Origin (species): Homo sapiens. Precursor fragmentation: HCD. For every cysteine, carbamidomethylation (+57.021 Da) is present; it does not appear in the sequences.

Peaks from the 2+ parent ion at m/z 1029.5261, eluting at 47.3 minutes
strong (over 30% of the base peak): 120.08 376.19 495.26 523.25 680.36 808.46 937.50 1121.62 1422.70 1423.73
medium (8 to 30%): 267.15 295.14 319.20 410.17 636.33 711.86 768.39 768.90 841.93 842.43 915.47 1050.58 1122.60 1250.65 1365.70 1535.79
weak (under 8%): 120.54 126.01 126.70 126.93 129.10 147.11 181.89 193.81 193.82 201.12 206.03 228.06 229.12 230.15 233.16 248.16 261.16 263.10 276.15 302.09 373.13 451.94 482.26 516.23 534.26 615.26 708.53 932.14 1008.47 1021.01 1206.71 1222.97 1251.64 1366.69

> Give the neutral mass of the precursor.
With 1.00728 as the proton mass, (m/z − 1.00728) × 2 = 2057.038 Da.

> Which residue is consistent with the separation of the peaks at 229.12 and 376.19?
Observed difference: 147.07. Matching residue: phenylalanine (F). Residue mass: 147.07.

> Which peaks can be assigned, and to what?
y13 at 1422.70, y6 at 680.36, b3 at 376.19, Imm-F at 120.08, b4 at 523.25, y8 at 937.50, a4 at 495.26, y10 at 1121.62, y7 at 808.46, y9 at 1050.58, internal FF at 295.14, y14 at 1535.79, y16²⁺ at 915.47, y15²⁺ 13C at 842.43, internal DFF at 410.17, y12 at 1365.70, b5 at 636.33, y14²⁺ at 768.39, y15²⁺ at 841.93, internal FF-CO at 267.15, y13²⁺ at 711.86, y3 at 319.20, y11 at 1250.65, b2 at 229.12, b9 at 1008.47, prec-NH3²⁺ at 1021.01, y2 at 248.16, internal FI-CO at 233.16, internal GDEA at 373.13, y4 at 482.26, internal DF at 263.10, y1-H2O at 129.10, y1 at 147.11, internal FI at 261.16, y2-H2O at 230.15, a2 at 201.12

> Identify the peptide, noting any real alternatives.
{"LDFFIGDEAIEKPTYATK": "very strong, 99%"}

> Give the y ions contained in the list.
y1, y2, y3, y4, y6, y7, y8, y9, y10, y11, y12, y13, y14, y15 and y16.